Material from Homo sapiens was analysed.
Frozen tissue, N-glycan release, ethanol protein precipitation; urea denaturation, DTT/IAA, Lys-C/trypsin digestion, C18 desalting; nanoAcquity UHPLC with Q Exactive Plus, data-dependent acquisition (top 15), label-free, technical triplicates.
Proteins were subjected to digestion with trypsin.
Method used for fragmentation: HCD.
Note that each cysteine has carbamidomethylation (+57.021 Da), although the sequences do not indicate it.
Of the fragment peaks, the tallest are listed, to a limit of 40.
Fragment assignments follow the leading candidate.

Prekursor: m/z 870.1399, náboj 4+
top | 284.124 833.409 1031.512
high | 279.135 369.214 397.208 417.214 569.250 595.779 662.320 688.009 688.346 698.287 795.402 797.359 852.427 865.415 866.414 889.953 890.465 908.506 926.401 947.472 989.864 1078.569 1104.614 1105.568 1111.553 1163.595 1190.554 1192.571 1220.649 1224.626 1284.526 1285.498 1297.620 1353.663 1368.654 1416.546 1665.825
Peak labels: 865.415: y7+; 1111.553: y9+; 1297.620: y11+; 1368.654: y12+; 1665.825: y15+; 833.409: y15++; 889.953: y16++; 947.472: y17++; 1031.512: y19++; 688.009: y19+++; 569.250: b5+; 698.287: b6+; 797.359: b7+; 926.401: b8+; 1285.498: b11+; 1416.546: b12+; 284.124: int PAD; 369.214: int PSLA; 397.208: int PADL; 688.346: y19+++ 13C; 866.414: y7+ 13C
Candidate peptides: {"SHCIAEVEN[+0.9840]DEMPADLPSLAADFVESKDVCK": "good"}
Modified residues: deamidation on N9
Elemental formula: C146H229N37O55S3
Monoisotopic mass: 3476.5422 Da
Error: -3.4 ppm
Matched intensity: 64%
Bond coverage: 13 of 30
Protein: Albumin (ALB, P02768)
Protein positions: 311-341
Species: Homo sapiens
Observed mass: 3476.530 Da
Residues the ladder does not order: S1-A5, N9-E11, P13-A14, P17-L19, A21-D22, F23-V24, E25-K31